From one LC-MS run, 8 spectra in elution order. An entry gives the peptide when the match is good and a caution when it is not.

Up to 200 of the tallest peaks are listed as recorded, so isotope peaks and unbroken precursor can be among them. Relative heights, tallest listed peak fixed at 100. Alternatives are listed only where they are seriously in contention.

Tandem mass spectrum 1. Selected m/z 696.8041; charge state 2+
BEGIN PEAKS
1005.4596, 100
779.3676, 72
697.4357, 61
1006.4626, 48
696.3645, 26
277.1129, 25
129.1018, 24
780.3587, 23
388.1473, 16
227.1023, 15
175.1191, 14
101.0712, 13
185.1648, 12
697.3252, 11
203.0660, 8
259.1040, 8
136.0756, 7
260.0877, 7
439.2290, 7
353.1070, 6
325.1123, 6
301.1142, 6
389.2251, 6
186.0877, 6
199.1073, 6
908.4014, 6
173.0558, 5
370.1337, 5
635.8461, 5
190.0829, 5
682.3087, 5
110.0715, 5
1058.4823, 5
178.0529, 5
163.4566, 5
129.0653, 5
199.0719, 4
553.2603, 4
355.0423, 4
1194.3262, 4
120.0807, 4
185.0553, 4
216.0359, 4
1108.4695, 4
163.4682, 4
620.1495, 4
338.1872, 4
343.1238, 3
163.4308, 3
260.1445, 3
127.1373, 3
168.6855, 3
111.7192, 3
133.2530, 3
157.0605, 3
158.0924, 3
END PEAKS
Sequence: SN[Deamidated]GQPEPENTYR (prob. 98%)
Molecular formula: C57H85N17O24; Monoisotopic mass: 1391.5953 Da; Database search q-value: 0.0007
Fragment annotation: y1 at 175.1191 | y2 at 338.1872 | y3 at 439.2290 | y5 at 682.3087 | y6 at 779.3676 | y7 at 908.4014 | y8 at 1005.4596 | b2 at 203.0660 | b3 at 260.0877 | b4 at 388.1473 | y1-NH3 at 158.0924 | b2-H2O at 185.0553 | b4-H2O at 370.1337 | internal-N[Deamidated]G at 173.0558 | internal-GQ at 186.0877 | internal-PE-CO at 199.1073 | internal-PE at 227.1023 | internal-N[Deamidated]GQ at 301.1142 | immonium Q at 101.0712 | immonium Y at 136.0756 | y8 iso1 at 1006.4626

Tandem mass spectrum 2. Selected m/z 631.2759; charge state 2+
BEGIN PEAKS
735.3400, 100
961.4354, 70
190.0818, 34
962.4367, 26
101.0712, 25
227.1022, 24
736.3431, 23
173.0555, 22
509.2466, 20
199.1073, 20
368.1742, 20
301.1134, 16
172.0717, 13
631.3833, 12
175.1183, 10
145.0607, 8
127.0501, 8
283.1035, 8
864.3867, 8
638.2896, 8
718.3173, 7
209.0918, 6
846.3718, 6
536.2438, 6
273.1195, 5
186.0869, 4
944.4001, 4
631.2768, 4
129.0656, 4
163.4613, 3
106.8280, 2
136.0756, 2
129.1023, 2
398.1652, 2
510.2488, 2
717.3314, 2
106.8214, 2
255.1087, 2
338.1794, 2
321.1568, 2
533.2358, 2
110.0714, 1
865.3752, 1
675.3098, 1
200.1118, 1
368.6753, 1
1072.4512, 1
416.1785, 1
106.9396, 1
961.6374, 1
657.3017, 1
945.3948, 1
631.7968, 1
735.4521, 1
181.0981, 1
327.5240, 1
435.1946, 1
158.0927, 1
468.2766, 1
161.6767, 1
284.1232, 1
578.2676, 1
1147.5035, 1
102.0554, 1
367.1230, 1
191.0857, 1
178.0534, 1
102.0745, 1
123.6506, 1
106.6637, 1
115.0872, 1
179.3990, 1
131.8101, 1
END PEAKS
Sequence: N[Deamidated]GQPEPEGNYR (prob. 98%)
Molecular formula: C52H76N16O21; Monoisotopic mass: 1260.5371 Da
Fragment annotation: y1 at 175.1183 | y2 at 338.1794 | y4 at 509.2466 | y5 at 638.2896 | y6 at 735.3400 | y6++ at 368.1742 | y7 at 864.3867 | y8 at 961.4354 | b2 at 173.0555 | b3 at 301.1134 | b4 at 398.1652 | y1-NH3 at 158.0927 | y2-NH3 at 321.1568 | y3-NH3 at 435.1946 | y6-H2O at 717.3314 | y6-NH3 at 718.3173 | y7-H2O at 846.3718 | y8-NH3 at 944.4001 | y9-H2O++ at 536.2438 | b3-H2O at 283.1035 | a2 at 145.0607 | a3 at 273.1195 | precursor++ at 631.2768 | internal-GN at 172.0717 | internal-GQ at 186.0869 | internal-PE-CO at 199.1073 | internal-PE-H2O at 209.0918 | internal-PE at 227.1022 | internal-PEG at 284.1232 | immonium Q at 101.0712 | immonium E at 102.0554 | immonium Y at 136.0756 | immonium Q iso1 at 102.0745 | internal-PE-CO iso1 at 200.1118 | y6++ iso1 at 368.6753 | y4 iso1 at 510.2488 | y6 iso1 at 736.3431 | y8 iso1 at 962.4367

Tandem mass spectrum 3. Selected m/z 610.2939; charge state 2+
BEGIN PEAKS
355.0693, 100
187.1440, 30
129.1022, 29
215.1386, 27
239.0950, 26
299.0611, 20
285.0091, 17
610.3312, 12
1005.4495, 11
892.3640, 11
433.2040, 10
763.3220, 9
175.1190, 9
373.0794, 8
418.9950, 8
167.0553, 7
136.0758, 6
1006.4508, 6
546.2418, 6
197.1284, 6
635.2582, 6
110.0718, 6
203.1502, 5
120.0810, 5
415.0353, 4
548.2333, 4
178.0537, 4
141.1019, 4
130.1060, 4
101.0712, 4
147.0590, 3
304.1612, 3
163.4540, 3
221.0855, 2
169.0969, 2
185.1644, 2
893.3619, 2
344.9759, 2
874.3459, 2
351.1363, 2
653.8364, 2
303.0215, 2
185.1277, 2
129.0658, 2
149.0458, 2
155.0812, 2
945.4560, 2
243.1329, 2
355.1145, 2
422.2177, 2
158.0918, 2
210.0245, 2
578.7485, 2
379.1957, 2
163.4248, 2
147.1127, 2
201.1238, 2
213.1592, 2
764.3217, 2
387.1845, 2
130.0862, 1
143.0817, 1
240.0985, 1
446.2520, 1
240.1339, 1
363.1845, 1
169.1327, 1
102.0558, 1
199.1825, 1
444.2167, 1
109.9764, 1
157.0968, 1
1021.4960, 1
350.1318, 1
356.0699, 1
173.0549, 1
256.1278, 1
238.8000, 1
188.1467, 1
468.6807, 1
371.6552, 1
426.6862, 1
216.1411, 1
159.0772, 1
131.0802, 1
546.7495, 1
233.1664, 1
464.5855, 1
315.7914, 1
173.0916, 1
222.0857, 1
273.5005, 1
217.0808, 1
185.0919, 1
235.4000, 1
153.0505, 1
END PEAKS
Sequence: TLIEQSN[Deamidated]EER (prob. 99%)
Molecular formula: C49H82N14O22; Monoisotopic mass: 1218.5728 Da; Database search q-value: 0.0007
Fragment annotation: y1 at 175.1190 | y2 at 304.1612 | y3 at 433.2040 | y4 at 548.2333 | y5 at 635.2582 | y6 at 763.3220 | y7 at 892.3640 | y8 at 1005.4495 | b2 at 215.1386 | y1-NH3 at 158.0918 | y7-H2O at 874.3459 | b2-H2O at 197.1284 | a2 at 187.1440 | immonium Q at 101.0712 | immonium E at 102.0558 | a2 iso1 at 188.1467 | b2 iso1 at 216.1411 | y6 iso1 at 764.3217 | y7 iso1 at 893.3619 | y8 iso1 at 1006.4508

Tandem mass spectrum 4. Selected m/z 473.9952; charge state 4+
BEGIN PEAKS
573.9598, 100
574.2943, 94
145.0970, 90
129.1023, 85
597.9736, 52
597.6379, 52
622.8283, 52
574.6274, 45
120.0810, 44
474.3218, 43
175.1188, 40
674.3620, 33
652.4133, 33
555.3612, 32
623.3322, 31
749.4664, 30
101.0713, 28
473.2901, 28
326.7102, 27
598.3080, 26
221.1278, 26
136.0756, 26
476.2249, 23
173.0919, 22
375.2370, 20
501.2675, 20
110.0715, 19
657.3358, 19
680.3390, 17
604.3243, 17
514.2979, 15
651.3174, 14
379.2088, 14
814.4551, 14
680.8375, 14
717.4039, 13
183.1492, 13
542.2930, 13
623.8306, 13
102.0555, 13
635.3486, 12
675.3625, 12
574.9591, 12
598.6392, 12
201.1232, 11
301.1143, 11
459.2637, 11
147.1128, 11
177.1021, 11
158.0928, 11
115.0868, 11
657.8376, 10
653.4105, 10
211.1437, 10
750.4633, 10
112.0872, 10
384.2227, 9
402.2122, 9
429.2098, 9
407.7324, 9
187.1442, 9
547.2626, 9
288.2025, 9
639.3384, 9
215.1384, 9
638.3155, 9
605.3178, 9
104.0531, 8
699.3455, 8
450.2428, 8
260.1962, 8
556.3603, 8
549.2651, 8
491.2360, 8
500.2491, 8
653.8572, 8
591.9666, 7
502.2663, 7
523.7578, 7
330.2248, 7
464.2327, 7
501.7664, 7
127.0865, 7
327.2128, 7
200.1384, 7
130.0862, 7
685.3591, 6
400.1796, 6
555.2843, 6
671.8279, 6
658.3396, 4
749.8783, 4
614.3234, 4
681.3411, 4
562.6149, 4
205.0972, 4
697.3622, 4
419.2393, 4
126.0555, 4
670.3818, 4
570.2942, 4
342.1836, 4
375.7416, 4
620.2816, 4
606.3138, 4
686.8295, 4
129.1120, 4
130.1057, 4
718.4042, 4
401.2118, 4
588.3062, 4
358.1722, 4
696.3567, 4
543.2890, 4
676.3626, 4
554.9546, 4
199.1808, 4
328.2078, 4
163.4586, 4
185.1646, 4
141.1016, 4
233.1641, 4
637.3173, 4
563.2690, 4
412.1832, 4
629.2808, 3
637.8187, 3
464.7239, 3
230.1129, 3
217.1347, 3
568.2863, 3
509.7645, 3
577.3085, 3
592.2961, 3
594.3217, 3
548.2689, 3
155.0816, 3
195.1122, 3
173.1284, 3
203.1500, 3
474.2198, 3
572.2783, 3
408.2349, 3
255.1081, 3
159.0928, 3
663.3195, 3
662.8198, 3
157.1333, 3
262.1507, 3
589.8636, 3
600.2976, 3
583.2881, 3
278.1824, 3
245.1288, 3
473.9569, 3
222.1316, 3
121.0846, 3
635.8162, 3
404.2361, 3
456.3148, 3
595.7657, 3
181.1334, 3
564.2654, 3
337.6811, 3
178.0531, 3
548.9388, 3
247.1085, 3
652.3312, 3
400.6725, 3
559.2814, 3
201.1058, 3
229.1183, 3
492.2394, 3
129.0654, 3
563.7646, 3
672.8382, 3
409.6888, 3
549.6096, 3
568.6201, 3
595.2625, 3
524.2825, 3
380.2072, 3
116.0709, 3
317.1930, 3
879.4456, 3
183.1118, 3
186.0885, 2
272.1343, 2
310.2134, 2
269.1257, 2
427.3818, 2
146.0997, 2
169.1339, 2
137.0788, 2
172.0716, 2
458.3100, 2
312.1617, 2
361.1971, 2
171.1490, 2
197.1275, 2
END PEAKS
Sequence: TAGFRN[Deamidated]GSVGNRPSAPFR isolated at M+1 (prob. 65%)
Fragment annotation: y1 at 175.1188 | y3 at 419.2393 | y5 at 577.3085 | y6 at 674.3620 | y6++ at 337.6811 | y9++ at 501.2675 | y11++ at 594.3217 | y12++ at 622.8283 | y13++ at 680.3390 | y15+++ at 554.9546 | y16+++ at 573.9598 | y17+++ at 597.6379 | b2 at 173.0919 | b3 at 230.1129 | y1-NH3 at 158.0928 | y3-NH3 at 402.2122 | y6-NH3 at 657.3358 | y10-NH3++ at 542.2930 | y13-NH3++ at 671.8279 | y14-NH3++ at 749.8783 | b2-H2O at 155.0816 | a2 at 145.0970 | internal-SVGN at 358.1722 | internal-GFR at 361.1971 | internal-GFRN[Deamidated] at 476.2249 | internal-PSAPF at 500.2491 | immonium R-NH3 at 112.0872 | immonium F at 120.0810 | immonium R at 129.1120 | immonium F iso1 at 121.0846 | a2 iso1 at 146.0997 | y9++ iso1 at 501.7664 | y9++ iso2 at 502.2663 | y15+++ iso1 at 555.2843 | y16+++ iso1 at 574.2943 | y16+++ iso2 at 574.6274 | y16+++ iso3 at 574.9591 | y17+++ iso1 at 597.9736 | y17+++ iso2 at 598.3080 | y17+++ iso3 at 598.6392 | y12++ iso1 at 623.3322 | y12++ iso2 at 623.8306 | y6-NH3 iso1 at 658.3396 | y6 iso1 at 675.3625 | y6 iso2 at 676.3626 | y13++ iso1 at 680.8375 | y13++ iso2 at 681.3411

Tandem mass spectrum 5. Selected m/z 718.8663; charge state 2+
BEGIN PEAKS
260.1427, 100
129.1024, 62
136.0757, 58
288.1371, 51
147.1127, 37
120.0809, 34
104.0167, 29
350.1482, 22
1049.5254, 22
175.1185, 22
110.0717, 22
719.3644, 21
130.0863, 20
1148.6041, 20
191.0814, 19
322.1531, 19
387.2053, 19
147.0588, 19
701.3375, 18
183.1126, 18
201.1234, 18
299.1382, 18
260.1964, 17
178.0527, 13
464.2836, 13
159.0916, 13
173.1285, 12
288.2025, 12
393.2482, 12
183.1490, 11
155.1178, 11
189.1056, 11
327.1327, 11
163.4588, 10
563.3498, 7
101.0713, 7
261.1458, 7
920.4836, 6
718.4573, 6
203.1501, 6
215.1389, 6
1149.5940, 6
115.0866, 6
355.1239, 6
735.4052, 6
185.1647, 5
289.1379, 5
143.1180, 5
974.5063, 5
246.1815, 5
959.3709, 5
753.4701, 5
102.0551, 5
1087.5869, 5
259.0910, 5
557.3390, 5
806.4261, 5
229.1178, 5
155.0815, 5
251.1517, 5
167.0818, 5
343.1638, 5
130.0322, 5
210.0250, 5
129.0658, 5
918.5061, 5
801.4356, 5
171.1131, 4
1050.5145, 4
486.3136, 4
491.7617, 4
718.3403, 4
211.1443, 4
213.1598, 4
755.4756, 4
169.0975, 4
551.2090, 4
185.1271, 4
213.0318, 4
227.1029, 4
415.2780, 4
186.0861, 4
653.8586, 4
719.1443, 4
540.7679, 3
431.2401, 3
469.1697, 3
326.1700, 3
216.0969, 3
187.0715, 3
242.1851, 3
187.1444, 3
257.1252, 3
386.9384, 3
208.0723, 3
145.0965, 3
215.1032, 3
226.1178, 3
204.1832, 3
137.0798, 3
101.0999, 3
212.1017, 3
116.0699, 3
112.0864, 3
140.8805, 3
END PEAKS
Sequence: C[+71.0371]LVENAGDVAFVK isolated at M+1 (prob. 90%)
Protein: Melanotransferrin (MELTF, A0A8D1ED81)
Fragment annotation: y1 at 147.1127 | y2 at 246.1815 | y3 at 393.2482 | y4 at 464.2836 | y5 at 563.3498 | y7 at 735.4052 | y8 at 806.4261 | y9 at 920.4836 | y10 at 1049.5254 | y11 at 1148.6041 | b2 at 288.1371 | b3 at 387.2053 | b6 at 701.3375 | y1-H2O at 129.1024 | y1-NH3 at 130.0863 | a1 at 147.0588 | a2 at 260.1427 | internal-VEN at 343.1638 | immonium E at 102.0551 | immonium F at 120.0809 | a2 iso1 at 261.1458 | b2 iso1 at 289.1379

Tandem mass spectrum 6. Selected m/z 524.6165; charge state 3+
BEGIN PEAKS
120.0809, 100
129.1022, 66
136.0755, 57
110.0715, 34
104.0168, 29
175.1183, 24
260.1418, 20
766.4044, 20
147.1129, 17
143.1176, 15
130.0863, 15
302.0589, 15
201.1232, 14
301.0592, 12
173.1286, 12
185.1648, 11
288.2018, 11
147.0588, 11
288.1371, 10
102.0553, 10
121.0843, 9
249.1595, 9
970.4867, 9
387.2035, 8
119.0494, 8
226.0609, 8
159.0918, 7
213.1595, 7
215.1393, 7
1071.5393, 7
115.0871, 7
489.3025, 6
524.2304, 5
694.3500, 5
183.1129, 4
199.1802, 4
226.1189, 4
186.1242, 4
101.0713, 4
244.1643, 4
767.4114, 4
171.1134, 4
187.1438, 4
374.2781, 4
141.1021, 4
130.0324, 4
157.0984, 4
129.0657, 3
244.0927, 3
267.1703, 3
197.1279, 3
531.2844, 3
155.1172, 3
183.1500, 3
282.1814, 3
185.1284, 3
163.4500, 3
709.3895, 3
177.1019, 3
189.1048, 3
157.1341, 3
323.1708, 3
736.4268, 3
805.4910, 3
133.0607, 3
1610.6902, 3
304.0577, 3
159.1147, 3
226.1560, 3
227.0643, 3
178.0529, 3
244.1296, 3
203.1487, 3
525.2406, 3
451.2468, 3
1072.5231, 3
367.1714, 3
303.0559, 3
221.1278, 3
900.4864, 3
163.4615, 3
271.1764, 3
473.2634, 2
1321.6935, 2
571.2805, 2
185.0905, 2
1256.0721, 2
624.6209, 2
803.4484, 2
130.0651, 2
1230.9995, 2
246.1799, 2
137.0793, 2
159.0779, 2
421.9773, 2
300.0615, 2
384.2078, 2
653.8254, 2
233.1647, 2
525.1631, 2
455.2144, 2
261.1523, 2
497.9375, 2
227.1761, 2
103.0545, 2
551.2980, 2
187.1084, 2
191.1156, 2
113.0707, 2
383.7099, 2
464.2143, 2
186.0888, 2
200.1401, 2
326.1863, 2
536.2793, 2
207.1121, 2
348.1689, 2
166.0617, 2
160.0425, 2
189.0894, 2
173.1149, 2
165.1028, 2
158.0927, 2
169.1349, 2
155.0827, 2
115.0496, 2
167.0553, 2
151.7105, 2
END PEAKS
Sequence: C[+71.0371]LVLTGFGGYDKVK isolated at M+1 (prob. 90%)
Fragment annotation: y1 at 147.1129 | y2 at 246.1799 | y3 at 374.2781 | y4 at 489.3025 | y6 at 709.3895 | y7 at 766.4044 | y7++ at 383.7099 | y9 at 970.4867 | y10 at 1071.5393 | y10++ at 536.2793 | b2 at 288.1371 | b3 at 387.2035 | y1-H2O at 129.1022 | y1-NH3 at 130.0863 | a1 at 147.0588 | a2 at 260.1418 | internal-GYDK at 464.2143 | immonium F at 120.0809 | immonium Y at 136.0755 | immonium F iso1 at 121.0843 | immonium Y iso1 at 137.0793 | y7++ iso1 at 384.2078 | y7 iso1 at 767.4114

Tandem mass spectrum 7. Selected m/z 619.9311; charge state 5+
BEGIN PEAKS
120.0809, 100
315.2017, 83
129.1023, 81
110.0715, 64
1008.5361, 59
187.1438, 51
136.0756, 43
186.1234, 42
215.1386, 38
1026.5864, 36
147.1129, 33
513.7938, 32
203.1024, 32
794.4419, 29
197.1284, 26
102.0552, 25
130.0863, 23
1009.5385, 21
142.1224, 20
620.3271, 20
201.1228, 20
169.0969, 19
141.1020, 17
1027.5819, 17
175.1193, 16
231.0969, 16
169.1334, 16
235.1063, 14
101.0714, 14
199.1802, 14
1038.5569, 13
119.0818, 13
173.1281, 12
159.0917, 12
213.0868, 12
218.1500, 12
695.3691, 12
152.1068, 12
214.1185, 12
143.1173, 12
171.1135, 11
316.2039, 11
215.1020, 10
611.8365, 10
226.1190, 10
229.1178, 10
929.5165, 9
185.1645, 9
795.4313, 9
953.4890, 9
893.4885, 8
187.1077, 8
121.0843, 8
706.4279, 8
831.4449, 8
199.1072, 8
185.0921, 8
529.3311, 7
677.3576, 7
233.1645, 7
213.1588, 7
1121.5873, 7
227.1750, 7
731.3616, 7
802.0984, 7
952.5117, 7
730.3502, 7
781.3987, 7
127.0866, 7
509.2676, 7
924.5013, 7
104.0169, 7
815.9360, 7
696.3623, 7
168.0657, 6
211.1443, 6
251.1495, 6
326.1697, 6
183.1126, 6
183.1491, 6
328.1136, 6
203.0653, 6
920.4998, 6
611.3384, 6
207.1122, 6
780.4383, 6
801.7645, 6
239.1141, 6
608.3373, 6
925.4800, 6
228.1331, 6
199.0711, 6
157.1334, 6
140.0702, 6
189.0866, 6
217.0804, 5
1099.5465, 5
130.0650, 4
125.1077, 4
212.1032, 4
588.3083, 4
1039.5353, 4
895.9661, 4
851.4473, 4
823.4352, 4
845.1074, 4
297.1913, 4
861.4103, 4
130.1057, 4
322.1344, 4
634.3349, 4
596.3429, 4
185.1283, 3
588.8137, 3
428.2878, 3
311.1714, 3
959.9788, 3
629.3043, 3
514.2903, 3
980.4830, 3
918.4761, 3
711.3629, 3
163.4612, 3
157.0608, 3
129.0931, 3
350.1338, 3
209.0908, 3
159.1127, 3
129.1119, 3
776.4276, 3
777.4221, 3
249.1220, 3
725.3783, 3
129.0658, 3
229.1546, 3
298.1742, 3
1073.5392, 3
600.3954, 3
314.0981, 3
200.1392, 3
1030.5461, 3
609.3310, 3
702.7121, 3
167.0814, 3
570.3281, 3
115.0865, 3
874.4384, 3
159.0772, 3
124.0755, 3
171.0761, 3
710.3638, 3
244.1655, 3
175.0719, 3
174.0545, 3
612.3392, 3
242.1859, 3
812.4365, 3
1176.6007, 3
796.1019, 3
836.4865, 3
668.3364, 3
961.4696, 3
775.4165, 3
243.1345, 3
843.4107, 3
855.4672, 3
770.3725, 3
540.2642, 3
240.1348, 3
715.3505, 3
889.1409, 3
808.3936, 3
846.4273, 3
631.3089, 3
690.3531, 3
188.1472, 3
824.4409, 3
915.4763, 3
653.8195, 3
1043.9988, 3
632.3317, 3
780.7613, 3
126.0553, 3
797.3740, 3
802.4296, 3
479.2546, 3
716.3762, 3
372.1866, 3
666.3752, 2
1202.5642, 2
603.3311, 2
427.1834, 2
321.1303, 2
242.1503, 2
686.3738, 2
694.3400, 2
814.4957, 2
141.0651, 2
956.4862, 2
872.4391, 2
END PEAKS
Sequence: LTESDFSGLNKLELLM[Oxidation]LHSN[Deamidated]GIHTIPAK (prob. 80%)
Fragment annotation: y1 at 147.1129 | y2 at 218.1500 | y3 at 315.2017 | y4 at 428.2878 | y5 at 529.3311 | y8 at 836.4865 | y10 at 1038.5569 | y11++ at 588.3083 | y13+++ at 479.2546 | y15++ at 831.4449 | y16++ at 895.9661 | y17++ at 952.5117 | y22+++ at 801.7645 | y24+++ at 889.1409 | b2 at 215.1386 | y1-H2O at 129.1023 | y1-NH3 at 130.0863 | y2-H2O at 200.1392 | y2-NH3 at 201.1228 | y3-H2O at 297.1913 | y3-NH3 at 298.1742 | b2-H2O at 197.1284 | b3-H2O at 326.1697 | a2 at 187.1438 | internal-SDF at 350.1338 | internal-SGLN at 372.1866 | immonium E at 102.0552 | immonium H at 110.0715 | immonium F at 120.0809 | immonium F iso1 at 121.0843 | a2 iso1 at 188.1472 | y3 iso1 at 316.2039 | y11++ iso1 at 588.8137 | y22+++ iso1 at 802.0984 | y22+++ iso2 at 802.4296

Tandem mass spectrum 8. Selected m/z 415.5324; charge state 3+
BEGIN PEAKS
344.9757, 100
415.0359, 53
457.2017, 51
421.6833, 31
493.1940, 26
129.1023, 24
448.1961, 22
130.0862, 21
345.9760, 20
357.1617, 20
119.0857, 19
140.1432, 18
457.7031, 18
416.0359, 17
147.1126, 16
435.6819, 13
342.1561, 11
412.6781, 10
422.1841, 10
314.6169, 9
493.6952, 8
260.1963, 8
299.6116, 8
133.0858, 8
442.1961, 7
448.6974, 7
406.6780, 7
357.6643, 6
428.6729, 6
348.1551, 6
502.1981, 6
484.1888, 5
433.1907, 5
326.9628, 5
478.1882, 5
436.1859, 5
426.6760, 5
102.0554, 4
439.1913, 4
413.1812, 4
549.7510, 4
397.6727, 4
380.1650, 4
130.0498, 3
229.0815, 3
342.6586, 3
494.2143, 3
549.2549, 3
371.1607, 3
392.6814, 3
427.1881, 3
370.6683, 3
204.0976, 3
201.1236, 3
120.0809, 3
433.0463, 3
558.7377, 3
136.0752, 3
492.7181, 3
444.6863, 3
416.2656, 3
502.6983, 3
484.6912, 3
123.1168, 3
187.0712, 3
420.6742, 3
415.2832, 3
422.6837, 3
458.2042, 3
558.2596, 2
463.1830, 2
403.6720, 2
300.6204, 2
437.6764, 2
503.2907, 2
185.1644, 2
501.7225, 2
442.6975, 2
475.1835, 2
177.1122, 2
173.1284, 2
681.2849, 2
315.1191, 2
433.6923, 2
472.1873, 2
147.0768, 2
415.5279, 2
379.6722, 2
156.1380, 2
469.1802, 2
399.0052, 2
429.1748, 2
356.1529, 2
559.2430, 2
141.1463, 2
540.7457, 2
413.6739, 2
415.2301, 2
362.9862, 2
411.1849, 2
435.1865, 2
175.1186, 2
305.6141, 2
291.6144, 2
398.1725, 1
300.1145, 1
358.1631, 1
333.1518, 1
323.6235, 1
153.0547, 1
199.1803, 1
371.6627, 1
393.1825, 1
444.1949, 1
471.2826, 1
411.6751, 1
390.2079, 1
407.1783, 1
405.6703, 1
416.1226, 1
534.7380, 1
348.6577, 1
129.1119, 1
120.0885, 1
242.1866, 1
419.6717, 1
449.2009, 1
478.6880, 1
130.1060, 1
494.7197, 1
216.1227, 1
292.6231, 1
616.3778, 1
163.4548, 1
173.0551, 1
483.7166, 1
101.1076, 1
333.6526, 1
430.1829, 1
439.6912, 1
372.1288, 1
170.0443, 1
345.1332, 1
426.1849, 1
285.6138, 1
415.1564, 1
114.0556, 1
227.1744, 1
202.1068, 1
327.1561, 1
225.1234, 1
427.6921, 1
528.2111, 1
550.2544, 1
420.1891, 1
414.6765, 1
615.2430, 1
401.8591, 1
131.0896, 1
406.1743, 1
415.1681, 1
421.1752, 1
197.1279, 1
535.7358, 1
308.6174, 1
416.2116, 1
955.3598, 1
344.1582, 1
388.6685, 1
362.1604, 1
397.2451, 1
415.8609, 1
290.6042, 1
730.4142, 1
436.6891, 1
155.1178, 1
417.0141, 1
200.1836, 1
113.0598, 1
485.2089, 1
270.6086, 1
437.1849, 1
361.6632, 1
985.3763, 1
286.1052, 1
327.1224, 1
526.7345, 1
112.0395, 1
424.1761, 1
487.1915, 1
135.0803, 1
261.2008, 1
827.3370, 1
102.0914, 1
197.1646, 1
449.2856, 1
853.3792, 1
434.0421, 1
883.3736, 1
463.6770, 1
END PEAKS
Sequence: unidentified

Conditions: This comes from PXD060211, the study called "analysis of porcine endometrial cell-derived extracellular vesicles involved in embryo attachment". The sample was obtained from Sus scrofa domesticus. Sample details: strain: primary endometrial cells; material: extracellular vesicles from cell culture medium; medium: DMEM without fetal bovine serum. Protease for the digest: trypsin. Data acquired on Q Exactive.